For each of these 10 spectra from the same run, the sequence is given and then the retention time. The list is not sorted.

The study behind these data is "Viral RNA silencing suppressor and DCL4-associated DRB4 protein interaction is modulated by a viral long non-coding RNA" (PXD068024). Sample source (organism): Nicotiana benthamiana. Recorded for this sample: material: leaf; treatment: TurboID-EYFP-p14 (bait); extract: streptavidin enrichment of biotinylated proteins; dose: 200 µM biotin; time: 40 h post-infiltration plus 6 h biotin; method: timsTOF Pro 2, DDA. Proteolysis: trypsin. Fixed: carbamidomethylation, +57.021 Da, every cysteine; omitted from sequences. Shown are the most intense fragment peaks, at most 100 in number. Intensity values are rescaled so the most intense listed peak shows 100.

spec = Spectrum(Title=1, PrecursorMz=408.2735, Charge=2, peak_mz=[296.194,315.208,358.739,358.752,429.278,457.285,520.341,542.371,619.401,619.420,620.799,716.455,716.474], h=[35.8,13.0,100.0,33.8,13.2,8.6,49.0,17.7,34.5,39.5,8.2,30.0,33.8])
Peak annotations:
y4	520.341
y5 +V	619.420
y6 +P	716.474
y6 2+	358.739
b3 +VPV	296.194
First choice: VPVIFLK
How sure: 0.90
Elution time: 32.3 minutes

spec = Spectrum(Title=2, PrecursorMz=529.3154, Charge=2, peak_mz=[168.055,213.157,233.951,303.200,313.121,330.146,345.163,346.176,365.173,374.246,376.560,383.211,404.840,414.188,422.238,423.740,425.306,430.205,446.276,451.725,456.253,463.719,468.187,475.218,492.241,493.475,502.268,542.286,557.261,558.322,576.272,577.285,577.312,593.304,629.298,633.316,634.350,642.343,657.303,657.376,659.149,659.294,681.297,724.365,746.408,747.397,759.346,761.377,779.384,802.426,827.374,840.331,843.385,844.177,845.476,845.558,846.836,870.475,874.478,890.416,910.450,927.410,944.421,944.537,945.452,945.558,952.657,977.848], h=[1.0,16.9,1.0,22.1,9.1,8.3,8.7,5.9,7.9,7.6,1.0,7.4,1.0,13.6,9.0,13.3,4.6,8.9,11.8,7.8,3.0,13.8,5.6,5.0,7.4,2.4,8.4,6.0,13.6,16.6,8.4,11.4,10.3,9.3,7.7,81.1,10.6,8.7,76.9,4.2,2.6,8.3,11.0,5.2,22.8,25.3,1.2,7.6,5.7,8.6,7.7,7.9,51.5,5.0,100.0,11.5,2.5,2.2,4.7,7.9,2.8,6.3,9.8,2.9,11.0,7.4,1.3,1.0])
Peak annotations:
y3 +VGK	303.200
y4 +A	374.246
y7 +GDS	633.316
y8 +I	746.408
y9 +V	845.476
y10 +V	944.537
b2 +IV	213.157
b4 +VI	425.306
First choice: IVVIGDSAVGK
How sure: 0.99
Elution time: 19.4 minutes

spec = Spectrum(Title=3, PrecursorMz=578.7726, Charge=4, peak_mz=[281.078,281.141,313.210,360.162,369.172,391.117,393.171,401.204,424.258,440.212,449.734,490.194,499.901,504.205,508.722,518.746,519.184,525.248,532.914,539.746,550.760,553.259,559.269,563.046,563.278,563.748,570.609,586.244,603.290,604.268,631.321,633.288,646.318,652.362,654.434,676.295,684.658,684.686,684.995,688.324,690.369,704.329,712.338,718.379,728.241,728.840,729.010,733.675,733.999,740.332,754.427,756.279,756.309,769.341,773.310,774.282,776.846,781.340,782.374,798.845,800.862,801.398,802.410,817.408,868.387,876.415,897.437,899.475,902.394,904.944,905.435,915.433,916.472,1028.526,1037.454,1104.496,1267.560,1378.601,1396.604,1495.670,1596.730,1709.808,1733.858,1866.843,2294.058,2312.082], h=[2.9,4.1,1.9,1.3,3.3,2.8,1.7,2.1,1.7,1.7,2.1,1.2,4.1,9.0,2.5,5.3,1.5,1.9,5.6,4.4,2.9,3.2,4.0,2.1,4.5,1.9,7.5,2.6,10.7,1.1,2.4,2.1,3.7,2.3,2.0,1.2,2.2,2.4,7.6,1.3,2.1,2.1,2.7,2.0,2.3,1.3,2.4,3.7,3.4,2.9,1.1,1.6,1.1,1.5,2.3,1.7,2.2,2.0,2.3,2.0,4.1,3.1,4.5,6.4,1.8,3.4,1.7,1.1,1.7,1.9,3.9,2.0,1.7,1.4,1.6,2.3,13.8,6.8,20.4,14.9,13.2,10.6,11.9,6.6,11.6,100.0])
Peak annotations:
y4 2+	281.141
y5 +D	676.295
y9	1104.496
y10 +Y	1267.560
y11 +E	1396.604
y12 +V	1495.670
y13 +T	1596.730
y13 3+	532.914
y14 +I	1709.808
y14 3+	570.609
y15 2+ +V	904.944
y16 3+ +Q	646.318
y17 3+ +D	684.658
y18 3+ +M[Oxidation]	733.675
b4	504.205
b5 +V	603.290
b7 +IT	817.408
b8 +V	916.472
b15 2+	876.415
b16 +D	1866.843
y2-H2O	313.210
y6-H2O	773.310
y7-NH3	902.394
y8-NH3 2+	508.722
y11-H2O	1378.601
b4-CH4SO	440.212
b5-NH3	586.244
b6-CH4SO	652.362
precursor	2312.082
int M[Oxidation]DQV	490.194
First choice: LM[Oxidation]DQVITVEYANKDDDDRR
How sure: 0.99
Elution time: 16.2 minutes

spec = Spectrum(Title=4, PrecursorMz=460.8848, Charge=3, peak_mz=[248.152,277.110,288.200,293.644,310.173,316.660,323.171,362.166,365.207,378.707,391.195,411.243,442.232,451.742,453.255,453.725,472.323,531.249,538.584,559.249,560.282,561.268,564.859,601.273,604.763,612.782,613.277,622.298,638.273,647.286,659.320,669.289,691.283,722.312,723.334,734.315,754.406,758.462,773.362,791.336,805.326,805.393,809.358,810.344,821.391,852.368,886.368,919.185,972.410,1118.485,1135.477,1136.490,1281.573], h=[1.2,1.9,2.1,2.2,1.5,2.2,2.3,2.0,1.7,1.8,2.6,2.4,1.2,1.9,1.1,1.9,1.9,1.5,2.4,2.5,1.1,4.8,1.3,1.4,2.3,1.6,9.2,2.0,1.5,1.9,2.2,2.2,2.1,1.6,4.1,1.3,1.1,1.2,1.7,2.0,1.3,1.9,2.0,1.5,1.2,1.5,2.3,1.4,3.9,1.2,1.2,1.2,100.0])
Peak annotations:
y2 +YK	310.173
y4 +SY	560.282
y5 +Y	723.334
y5 2+	362.166
y6 +E	852.368
y9 2+ +DRT	612.782
y10 +G	1281.573
b7	821.391
First choice: VGDRTEYSYYK
How sure: 0.99
Elution time: 10.0 minutes

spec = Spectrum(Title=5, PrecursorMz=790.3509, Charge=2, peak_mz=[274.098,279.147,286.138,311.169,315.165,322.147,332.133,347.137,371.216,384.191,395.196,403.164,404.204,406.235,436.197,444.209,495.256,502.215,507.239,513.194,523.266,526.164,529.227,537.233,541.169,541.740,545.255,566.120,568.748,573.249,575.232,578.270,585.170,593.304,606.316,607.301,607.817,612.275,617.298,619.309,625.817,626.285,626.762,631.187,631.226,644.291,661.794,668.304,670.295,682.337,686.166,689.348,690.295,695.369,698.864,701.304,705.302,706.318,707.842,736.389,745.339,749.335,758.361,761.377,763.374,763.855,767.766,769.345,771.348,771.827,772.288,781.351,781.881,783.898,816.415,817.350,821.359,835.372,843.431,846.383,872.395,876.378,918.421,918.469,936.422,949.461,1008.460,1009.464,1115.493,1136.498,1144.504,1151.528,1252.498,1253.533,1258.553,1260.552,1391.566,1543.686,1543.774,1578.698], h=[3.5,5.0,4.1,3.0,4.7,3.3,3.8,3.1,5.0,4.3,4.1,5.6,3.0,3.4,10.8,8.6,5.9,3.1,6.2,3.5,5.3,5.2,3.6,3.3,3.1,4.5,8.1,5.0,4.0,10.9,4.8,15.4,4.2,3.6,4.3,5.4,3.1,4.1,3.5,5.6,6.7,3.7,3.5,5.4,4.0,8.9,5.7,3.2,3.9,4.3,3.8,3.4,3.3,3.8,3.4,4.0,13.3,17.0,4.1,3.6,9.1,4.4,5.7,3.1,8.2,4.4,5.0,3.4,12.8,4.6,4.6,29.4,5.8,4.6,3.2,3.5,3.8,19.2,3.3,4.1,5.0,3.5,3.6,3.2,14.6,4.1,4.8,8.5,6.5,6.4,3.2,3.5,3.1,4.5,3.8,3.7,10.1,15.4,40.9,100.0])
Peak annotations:
y3 +NM[Oxidation]R	436.197
y4 +A	507.239
y5 +A	578.270
y6 +Q	706.318
y7 +E	835.372
y8 +T	936.422
y10 +EA	1136.498
y10 2+	568.748
y12 2+ +AD	661.794
y13 2+ +S	705.302
b5	444.209
b6 +E	573.249
b7 +A	644.291
b8 +T	745.339
b12	1144.504
b13 +N	1258.553
y7-H2O	817.350
y8-H2O	918.421
y13-H2O	1391.566
b4-H2O	311.169
b7-H2O	626.285
a6	545.255
precursor-H2O 2+	781.351
First choice: GISADEATEQAANM[Oxidation]R
How sure: 0.99
Elution time: 10.2 minutes

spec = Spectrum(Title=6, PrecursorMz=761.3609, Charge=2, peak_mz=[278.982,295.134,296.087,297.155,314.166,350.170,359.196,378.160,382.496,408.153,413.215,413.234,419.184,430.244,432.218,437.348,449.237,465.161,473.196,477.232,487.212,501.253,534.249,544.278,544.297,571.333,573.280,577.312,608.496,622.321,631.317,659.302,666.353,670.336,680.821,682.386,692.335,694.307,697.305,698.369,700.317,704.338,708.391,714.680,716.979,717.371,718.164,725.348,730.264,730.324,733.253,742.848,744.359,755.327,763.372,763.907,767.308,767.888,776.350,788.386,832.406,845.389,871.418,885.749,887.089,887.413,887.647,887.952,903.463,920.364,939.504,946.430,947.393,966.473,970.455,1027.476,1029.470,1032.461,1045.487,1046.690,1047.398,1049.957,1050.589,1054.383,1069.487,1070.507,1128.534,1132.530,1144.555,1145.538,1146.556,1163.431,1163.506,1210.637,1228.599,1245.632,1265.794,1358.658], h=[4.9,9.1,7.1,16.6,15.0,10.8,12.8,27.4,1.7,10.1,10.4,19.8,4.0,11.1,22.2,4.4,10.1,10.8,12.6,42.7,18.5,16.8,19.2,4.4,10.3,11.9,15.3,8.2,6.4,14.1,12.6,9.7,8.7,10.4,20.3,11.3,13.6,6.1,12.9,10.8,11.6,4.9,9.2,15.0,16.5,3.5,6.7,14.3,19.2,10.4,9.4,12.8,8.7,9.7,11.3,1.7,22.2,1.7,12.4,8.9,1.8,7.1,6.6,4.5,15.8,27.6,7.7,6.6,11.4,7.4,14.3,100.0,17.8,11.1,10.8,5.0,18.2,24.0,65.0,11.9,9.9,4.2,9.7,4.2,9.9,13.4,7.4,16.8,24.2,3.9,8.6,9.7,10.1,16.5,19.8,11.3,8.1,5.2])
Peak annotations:
y4	430.244
y5 +N	544.278
y6 +D	659.302
y9 +DAT	946.430
y10 +V	1045.487
y11 +V	1144.555
y12 2+ +V	622.321
y13 +D	1358.658
b3 +YDV	378.160
b4 +V	477.232
b11	1163.506
y4-NH3	413.215
y10-H2O	1027.476
b7-H2O	744.359
b8-H2O	845.389
a3	350.170
a4	449.237
First choice: YDVVVDATDNAPSR
How sure: 0.99
Elution time: 16.2 minutes

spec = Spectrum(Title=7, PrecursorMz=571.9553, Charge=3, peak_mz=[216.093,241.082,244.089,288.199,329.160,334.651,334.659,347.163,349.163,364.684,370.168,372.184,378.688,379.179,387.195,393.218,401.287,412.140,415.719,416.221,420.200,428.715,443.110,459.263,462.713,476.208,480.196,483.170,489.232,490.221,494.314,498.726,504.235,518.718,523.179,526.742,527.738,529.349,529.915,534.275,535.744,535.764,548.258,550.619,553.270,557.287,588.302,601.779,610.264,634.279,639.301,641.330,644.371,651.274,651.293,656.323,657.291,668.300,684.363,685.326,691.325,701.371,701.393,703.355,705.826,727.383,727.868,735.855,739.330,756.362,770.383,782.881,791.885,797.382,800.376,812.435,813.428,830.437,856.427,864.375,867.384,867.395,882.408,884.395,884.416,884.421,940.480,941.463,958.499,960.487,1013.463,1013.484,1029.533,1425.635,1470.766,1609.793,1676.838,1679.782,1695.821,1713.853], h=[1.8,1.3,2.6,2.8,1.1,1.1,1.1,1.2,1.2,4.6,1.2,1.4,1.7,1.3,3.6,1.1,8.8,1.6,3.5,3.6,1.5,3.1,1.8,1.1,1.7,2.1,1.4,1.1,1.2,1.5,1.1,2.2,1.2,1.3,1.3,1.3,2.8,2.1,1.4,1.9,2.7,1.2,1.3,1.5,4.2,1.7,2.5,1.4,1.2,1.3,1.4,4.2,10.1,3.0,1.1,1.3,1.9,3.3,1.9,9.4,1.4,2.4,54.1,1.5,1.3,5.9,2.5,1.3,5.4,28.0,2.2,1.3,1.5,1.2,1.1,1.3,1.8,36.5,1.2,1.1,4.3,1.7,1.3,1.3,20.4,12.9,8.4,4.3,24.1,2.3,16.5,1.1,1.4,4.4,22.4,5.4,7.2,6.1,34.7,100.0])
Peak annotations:
y2 +IR	288.199
y3 +I	401.287
y5 +NE	644.371
y6 +G	701.393
y7 +E	830.437
y7 2+	415.719
y8 +Q	958.499
y9 +A	1029.533
y13	1470.766
b2 +NE	244.089
b6	685.326
b7 +A	756.362
b7 2+	378.688
b8 +Q	884.421
b9 +E	1013.463
b10 2+ +G	535.744
b12 2+ +NE	657.291
y6-NH3	684.363
y8-H2O	940.480
y8-NH3	941.463
b6-NH3	668.300
b6-NH3 2+	334.651
b7-NH3	739.330
b7-NH3 2+	370.168
b8-NH3	867.395
b9-NH3 2+	498.726
b10-H2O 2+	526.742
a8	856.427
precursor	1713.853
y7 2+ M+1	416.221
First choice: NEGRDLAQEGNEIIR
How sure: 0.99
Elution time: 12.8 minutes

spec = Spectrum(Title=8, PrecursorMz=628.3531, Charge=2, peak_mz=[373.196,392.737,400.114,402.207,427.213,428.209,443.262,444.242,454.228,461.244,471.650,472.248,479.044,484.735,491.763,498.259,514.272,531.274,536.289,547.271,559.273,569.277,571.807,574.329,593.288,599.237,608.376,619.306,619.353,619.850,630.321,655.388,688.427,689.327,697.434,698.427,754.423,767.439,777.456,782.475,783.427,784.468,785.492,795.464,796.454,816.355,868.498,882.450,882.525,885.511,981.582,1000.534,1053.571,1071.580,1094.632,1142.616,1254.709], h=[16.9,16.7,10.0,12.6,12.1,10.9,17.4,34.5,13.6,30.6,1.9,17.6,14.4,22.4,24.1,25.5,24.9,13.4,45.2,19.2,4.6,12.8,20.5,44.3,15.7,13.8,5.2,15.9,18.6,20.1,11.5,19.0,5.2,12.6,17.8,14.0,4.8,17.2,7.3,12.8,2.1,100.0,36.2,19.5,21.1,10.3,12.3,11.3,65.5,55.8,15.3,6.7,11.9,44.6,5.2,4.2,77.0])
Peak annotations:
y4	461.244
y5 +L	574.329
y7 +PL	784.468
y7 2+	392.737
y8 +T	885.511
y8 2+	443.262
y9 +D	1000.534
y10 +A	1071.580
y10 2+	536.289
y11 +A	1142.616
y11 2+	571.807
b5	472.248
b8 +PLL	795.464
y7-NH3	767.439
y8-NH3	868.498
y9-H2O 2+	491.763
y10-H2O	1053.571
b5-H2O	454.228
b8-H2O	777.456
a5	444.242
precursor-H2O 2+	619.353
precursor-NH3 2+	619.850
First choice: LAADTPLLTGQR
How sure: 0.99
Elution time: 22.0 minutes

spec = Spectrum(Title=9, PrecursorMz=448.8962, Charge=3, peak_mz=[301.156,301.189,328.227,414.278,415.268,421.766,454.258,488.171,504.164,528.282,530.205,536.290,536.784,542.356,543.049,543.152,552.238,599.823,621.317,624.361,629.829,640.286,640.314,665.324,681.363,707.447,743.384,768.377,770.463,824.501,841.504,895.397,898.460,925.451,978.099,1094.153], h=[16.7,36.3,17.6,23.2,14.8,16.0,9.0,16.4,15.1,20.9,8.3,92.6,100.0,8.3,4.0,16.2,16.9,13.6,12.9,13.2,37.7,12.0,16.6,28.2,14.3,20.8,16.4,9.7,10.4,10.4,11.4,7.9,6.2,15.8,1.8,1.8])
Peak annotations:
y3 +PGK	301.189
y4 +L	414.278
y5 +K	542.356
y6 2+ +L	328.227
y7 +D	770.463
y8 +A	841.504
y10 2+ +DD	536.290
b4	504.164
y8-NH3	824.501
int WDDA	488.171
First choice: SWDDADLKLPGK
How sure: 0.99
Elution time: 23.8 minutes

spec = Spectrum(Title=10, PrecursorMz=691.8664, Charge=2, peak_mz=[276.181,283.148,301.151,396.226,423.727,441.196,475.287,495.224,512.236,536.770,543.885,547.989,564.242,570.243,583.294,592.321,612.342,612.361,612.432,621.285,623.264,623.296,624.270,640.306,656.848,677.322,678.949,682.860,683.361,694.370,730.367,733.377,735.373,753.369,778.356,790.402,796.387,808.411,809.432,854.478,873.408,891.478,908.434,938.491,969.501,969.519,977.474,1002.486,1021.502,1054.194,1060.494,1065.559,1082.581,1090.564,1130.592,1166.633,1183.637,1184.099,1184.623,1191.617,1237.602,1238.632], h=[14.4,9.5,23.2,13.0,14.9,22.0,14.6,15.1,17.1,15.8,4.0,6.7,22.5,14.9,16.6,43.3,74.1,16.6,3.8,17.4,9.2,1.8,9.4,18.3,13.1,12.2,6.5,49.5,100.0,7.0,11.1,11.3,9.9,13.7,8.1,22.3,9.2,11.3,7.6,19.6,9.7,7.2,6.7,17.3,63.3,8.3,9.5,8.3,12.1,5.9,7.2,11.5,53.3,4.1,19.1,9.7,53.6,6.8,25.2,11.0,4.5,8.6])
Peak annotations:
y4	475.287
y5 +H	612.342
y7 +EL	854.478
y8 +D	969.501
y9 +L	1082.581
y10 +T	1183.637
y10 2+	592.321
b3 +AQT	301.151
b8	908.434
y9-NH3	1065.559
b4-H2O	396.226
b5-NH3	512.236
b6-H2O	640.306
b7-H2O	753.369
b9-H2O	977.474
b10-H2O	1090.564
precursor-H2O 2+	682.860
precursor-NH3 2+	683.361
int DELH	495.224
First choice: AQTLDELHSLQK
How sure: 0.99
Elution time: 16.1 minutes